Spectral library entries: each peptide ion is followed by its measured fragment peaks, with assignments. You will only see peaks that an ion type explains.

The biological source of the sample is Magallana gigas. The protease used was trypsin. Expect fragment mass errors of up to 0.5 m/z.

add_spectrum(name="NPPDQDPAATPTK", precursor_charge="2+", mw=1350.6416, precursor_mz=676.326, mz_values=[345.28, 446.27, 570.66, 610.39, 619.43, 685.33, 686.35, 747.21, 800.47, 906.37, 1140.49, 1141.51], intensity_values=[9, 7, 38, 20, 100, 20, 6, 11, 10, 7, 25, 10], annotation=["y(3)", "y(4)", "y(11) 2+", "y(12)-H2O 2+", "y(12) 2+", "y(7)", "y(7) M+1", "b(7)-NH3", "y(8)", "b(9)", "y(11)", "y(11) M+1"])
Confidence: almost certain, 98%

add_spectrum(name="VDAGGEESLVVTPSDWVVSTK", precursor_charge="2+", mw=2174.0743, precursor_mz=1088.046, mz_values=[659.33, 719.37, 727.37, 840.40, 858.39, 921.54, 939.45, 940.52, 957.48, 958.42, 980.98, 1018.49, 1019.48, 1038.46, 1056.41, 1057.59, 1119.53, 1120.53, 1139.60, 1157.63, 1158.61, 1218.60, 1219.62, 1317.69, 1318.70, 1430.87, 1431.83, 1517.77, 1518.90, 1646.83], intensity_values=[4, 5, 3, 12, 13, 4, 17, 5, 38, 10, 3, 69, 24, 17, 43, 13, 100, 42, 14, 7, 5, 64, 29, 46, 17, 6, 6, 4, 4, 5], annotation=["y(12) 2+", "y(6)", "b(8)-H2O", "b(9)-H2O", "b(9)", "y(8)", "b(10)-H2O", "b(10)-H2O M+1", "b(10)", "b(10) M+1", "y(19) 2+", "y(9)", "y(9) M+1", "b(11)-H2O or y(20) 2+", "b(11)", "b(11) M+1", "y(10)", "y(10) M+1", "b(12)-H2O", "b(12)", "b(12) M+1", "y(11)", "y(11) M+1", "y(12)", "y(12) M+1", "y(13)", "y(13) M+1", "y(14)", "y(14) M+1", "y(15)"])
Confidence: almost certain, 99%

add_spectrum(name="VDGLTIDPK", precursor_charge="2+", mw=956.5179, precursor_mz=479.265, mz_values=[187.10, 215.14, 226.19, 244.23, 357.28, 359.33, 367.33, 385.33, 470.16, 472.30, 573.36, 574.49, 599.41, 686.47, 696.44, 714.42, 715.40, 743.49, 744.52, 858.49], intensity_values=[5, 12, 6, 46, 10, 9, 11, 14, 100, 21, 72, 6, 6, 5, 16, 64, 6, 50, 7, 9], annotation=["a(2)", "b(2)", "y(2)-H2O", "y(2)", "a(4)", "y(3)", "b(4)-H2O", "b(4)", "p-H2O 2+", "y(4)", "y(5)", "y(5) M+1", "b(6)", "y(6)", "b(7)-H2O", "b(7)", "b(7) M+1", "y(7)", "y(7) M+1", "y(8)"])
Confidence: almost certain, 99%

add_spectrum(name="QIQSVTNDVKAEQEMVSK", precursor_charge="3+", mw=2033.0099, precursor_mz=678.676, mz_values=[422.21, 525.42, 574.92, 598.45, 657.68, 689.50, 712.51, 721.42, 740.01, 789.65, 833.13, 868.42, 886.44, 896.91, 921.41, 922.51, 967.51], intensity_values=[13, 15, 60, 16, 11, 9, 26, 9, 100, 20, 62, 31, 7, 29, 15, 8, 13], annotation=["y(11) 3+", "y(9) 2+", "y(10) 2+", "y(16) 3+", "b(12) 2+", "y(12) 2+", "b(13)-H2O 2+", "y(6) or b(13) 2+", "y(13) 2+", "y(14) 2+", "y(15) 2+", "b(8)-H2O", "b(8)", "y(16) 2+", "y(8)", "y(8) M+1", "b(9)-H2O"])
Confidence: almost certain, 99%

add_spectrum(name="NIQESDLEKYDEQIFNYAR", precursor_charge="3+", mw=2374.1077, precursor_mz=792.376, mz_values=[356.36, 409.33, 523.38, 668.40, 670.40, 671.41, 716.70, 733.03, 783.51, 784.44, 836.07, 853.67, 902.64, 911.49, 927.19, 929.39, 946.05, 984.09, 1001.67, 1010.69, 1057.51, 1065.78, 1074.78, 1101.16, 1464.64], intensity_values=[3, 4, 14, 5, 65, 27, 12, 11, 28, 10, 4, 62, 13, 13, 12, 6, 23, 7, 6, 42, 9, 29, 100, 9, 4], annotation=["b(3)", "y(3)", "y(4)", "b(11) 2+", "y(5)", "y(5) M+1", "y(17) 3+", "b(12) 2+", "y(6)", "y(6) M+1", "y(13)-H2O 2+", "b(14) 2+", "y(14) 2+", "y(7)", "b(15) 2+", "b(8)", "y(15) 2+", "b(16) 2+", "y(16)-H2O 2+", "y(16) 2+", "b(9)", "b(17) 2+ or y(17)-H2O 2+", "y(17) 2+", "b(18) 2+", "b(12)"])
Confidence: almost certain, 99%